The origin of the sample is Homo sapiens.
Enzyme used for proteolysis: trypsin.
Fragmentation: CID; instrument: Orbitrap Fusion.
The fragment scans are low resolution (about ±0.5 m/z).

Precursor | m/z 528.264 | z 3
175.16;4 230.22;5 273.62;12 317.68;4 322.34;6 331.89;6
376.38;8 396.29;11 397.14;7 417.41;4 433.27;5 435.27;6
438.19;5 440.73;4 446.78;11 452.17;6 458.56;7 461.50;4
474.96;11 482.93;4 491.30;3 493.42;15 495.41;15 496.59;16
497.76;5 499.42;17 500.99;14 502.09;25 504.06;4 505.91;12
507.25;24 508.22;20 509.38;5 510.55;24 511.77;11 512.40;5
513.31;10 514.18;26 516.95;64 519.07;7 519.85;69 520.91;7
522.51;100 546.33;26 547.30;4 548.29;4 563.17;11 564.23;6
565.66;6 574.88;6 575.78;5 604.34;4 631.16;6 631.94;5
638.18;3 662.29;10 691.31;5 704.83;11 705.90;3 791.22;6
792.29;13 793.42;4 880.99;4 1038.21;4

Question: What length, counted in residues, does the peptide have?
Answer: Length: 11 residues.

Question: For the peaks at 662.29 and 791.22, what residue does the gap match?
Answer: Delta = 128.93; match: glutamate (E) (residue mass 129.04).

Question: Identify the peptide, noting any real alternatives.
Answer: (tmt)-ADM(ox)VETQQLM(ox)R (prob. 99%)

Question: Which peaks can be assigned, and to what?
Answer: y1 at 175.16, b5++ at 396.29, y3 at 435.27, b6++ at 446.78, y8++ or b7++ at 510.55, precursor-H2O+++ at 522.51, y4 or b3 at 563.17, b8++ at 574.88, b4 at 662.29, y5 at 691.31, b10++ at 704.83, b5 at 791.22, y6 at 792.29, y6 13C at 793.42